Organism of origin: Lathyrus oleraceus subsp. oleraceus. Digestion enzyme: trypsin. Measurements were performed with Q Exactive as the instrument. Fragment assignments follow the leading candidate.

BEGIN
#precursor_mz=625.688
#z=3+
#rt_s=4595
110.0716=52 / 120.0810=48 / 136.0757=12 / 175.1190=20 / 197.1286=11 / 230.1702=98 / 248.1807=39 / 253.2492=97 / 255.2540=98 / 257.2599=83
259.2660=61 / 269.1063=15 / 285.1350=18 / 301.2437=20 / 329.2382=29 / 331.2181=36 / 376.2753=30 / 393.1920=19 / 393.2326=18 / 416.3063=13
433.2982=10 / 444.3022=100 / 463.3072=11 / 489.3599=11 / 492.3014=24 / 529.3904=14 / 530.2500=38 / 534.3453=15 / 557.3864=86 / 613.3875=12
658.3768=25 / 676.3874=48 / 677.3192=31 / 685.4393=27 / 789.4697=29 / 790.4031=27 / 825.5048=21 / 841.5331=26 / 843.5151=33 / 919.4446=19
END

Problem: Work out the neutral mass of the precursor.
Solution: (m/z − 1.00728) × 3 = 1874.042 Da.

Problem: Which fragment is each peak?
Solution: immonium H (110.0716), immonium F (120.0810), y1 (175.1190), whole tag (230.1702), int HM (269.1063), int FH (285.1350), b1 (331.2181), y3 (393.1920), a2 (416.3063), b2 (444.3022), a3 (529.3904), y4 (530.2500), b3 (557.3864), y5 (677.3192), b4 (685.4393), y6 (790.4031), b6-18 (825.5048), b6 (843.5151), y7 (919.4446)

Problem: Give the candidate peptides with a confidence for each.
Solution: [TMT6plex]-TLIQTGLELFHMSR - 99%

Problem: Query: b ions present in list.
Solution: b1, b2, b3, b4 and b6.

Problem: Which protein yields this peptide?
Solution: Proteasome activator subunit 4 (KIW84_054632, A0A9D4WVV0, Pisum sativum), residues 69 to 82.

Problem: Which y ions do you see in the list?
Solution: y1, y3, y4, y5, y6 and y7.